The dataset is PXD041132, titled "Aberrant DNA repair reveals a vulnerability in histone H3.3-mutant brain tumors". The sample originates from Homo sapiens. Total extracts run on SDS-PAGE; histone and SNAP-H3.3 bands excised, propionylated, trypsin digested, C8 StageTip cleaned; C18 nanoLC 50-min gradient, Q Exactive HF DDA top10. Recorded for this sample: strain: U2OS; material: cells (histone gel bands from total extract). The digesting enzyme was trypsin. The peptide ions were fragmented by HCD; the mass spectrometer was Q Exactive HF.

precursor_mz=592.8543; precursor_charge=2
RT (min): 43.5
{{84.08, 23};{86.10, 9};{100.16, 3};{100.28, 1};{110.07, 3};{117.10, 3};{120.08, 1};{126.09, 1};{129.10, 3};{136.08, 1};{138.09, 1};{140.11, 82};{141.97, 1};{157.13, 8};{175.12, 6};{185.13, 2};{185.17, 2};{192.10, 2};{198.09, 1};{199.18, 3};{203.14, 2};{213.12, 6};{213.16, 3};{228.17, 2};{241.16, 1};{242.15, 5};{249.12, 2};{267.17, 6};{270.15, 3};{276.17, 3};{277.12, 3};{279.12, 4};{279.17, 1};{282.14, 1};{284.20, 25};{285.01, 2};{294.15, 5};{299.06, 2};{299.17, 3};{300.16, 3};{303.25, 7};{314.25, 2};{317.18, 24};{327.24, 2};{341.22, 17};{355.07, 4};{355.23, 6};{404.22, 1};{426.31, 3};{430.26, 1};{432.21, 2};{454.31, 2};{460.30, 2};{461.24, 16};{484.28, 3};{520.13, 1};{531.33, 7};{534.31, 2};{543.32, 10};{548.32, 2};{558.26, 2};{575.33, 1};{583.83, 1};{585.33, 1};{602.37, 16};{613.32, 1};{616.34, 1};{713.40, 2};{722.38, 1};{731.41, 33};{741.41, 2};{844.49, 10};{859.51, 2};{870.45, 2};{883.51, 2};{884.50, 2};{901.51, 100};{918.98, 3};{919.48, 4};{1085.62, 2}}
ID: VK[Propionyl]GIEAAK[Propionyl]TR
Match probability: 90%
Competing matches: none close
PTMs: propionylation on K2 and propionylation on K8
Formula: C52H93N15O16
Monoisotopic mass: 1183.6925 Da
Cleavages seen: 8 of 9
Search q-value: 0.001
Taxon: Homo sapiens
Order not shown by the fragments: A7-K8
Identified fragments:
y1+ +R: 175.12
y2+ +T: 276.17
y4+ +AK[Propionyl]: 531.33
y5+ +A: 602.37
y6+ +E: 731.41
y7+ +I: 844.49
y8+ +G: 901.51
y9++ +K[Propionyl]: 543.32
b2+ +VK[Propionyl]: 284.20
b3+ +G: 341.22
b4+ +I: 454.31
y5-NH3+: 585.33
y6-H2O+: 713.40
y8-H2O+: 883.51
y8-NH3+: 884.50
y9-H2O++: 534.31
b2-NH3+: 267.17
a4+: 426.31
internal K[Propionyl]G: 242.15
internal GIE-H2O: 282.14
internal GIE: 300.16
internal K[Propionyl]GI: 355.23
internal K[Propionyl]GIE: 484.28
immonium L/I: 86.10